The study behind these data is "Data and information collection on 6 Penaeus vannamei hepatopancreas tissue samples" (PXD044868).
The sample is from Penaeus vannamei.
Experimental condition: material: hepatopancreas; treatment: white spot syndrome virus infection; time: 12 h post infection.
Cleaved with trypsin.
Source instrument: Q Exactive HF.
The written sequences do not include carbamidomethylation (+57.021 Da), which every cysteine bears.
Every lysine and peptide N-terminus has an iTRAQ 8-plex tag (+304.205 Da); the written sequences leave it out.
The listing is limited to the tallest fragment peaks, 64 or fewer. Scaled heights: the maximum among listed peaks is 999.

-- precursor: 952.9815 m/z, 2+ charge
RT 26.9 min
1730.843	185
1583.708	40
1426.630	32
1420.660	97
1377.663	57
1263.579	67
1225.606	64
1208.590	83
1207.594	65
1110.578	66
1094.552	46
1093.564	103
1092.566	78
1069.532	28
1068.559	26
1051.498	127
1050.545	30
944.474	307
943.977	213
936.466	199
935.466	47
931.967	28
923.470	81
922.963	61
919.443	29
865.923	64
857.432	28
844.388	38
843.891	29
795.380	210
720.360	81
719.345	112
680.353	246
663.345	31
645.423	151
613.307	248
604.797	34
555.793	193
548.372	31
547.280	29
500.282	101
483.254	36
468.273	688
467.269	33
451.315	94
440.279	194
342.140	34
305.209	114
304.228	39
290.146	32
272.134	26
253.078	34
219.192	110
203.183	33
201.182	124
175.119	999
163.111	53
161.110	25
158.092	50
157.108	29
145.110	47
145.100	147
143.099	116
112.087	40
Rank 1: YPDN[Deamidated]RPHGYPLDR
Reliability: leaning
Alternatives: YPDN[Deamidated]PRHGYPLDR [doubtful]
These differ by one swap of neighbours.
Peaks accounted for, assuming the first:
mz,ion
175.119,y1
290.146,y2
500.282,y4
663.345,y5
720.360,y6
857.432,y7
1110.578,y9
555.793,y9^2
1225.606,y10
613.307,y10^2
719.345,y12^2
468.273,b1
680.353,b3
795.380,b4
1730.843,b12
865.923,b12^2
157.108,y1-H2O
158.092,y1-NH3
272.134,y2-H2O
483.254,y4-NH3
936.466,y8-H2O
1092.566,y9-H2O
547.280,y9-NH3^2
1207.594,y10-H2O
1208.590,y10-NH3
604.797,y10-NH3^2
1420.660,y12-NH3
440.279,a1
943.977,p-H2O^2
944.474,p-NH3^2
112.087,Imm-R-NH3
305.209,whole tag
1093.564,y9-H2O M+1